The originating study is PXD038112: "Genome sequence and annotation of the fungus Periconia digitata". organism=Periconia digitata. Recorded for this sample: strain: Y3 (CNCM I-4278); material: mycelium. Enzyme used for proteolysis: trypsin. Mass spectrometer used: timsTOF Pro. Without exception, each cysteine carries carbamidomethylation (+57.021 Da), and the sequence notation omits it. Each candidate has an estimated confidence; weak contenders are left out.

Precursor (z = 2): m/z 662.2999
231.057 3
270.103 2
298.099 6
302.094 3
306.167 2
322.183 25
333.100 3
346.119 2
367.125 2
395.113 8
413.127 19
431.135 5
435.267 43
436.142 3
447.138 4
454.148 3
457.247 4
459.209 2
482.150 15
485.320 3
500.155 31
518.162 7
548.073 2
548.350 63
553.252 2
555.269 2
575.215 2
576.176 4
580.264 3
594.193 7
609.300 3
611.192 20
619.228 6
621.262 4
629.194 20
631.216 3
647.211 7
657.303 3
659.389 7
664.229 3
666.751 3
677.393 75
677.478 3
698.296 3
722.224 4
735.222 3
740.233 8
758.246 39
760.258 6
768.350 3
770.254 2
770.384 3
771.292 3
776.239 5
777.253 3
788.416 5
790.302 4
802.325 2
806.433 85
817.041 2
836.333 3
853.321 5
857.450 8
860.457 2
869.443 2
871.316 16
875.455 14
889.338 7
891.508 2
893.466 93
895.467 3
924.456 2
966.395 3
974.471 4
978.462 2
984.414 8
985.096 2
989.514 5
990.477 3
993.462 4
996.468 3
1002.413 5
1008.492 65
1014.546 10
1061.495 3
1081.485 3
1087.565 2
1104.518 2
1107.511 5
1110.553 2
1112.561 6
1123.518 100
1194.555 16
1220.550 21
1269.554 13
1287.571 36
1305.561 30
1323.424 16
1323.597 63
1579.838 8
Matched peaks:
322.18 → y2
435.27 → y3
548.35 → y4
677.39 → y5
806.43 → y6
893.47 → y7
1008.49 → y8
1123.52 → y9
1194.56 → y10
431.14 → b4
518.16 → b5
647.21 → b6
889.34 → b8
1002.41 → b9
659.39 → y5-H2O
788.42 → y6-H2O
875.46 → y7-H2O
990.48 → y8-H2O
553.25 → y9-H2O++
298.10 → b3-H2O
413.13 → b4-H2O
500.16 → b5-H2O
629.19 → b6-H2O
758.25 → b7-H2O
871.32 → b8-H2O
984.41 → b9-H2O
1323.60 → p
231.06 → internal-DD
302.09 → internal-ADD
346.12 → internal-SEE
Interpretation: EADDSEELLFR
Conf.: 99%
Other candidates: none found
Monoisotopic mass: 1322.5990 Da
Precursor error: -10.4 ppm
Intensity explained: 69%
Bonds covered: 9 of 10
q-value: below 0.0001
Protein: Mannosyl-oligosaccharide glucosidase (PDIGIT_LOCUS1447, A0A9W4XE08)
Protein positions: 184-194
Taxon: Periconia digitata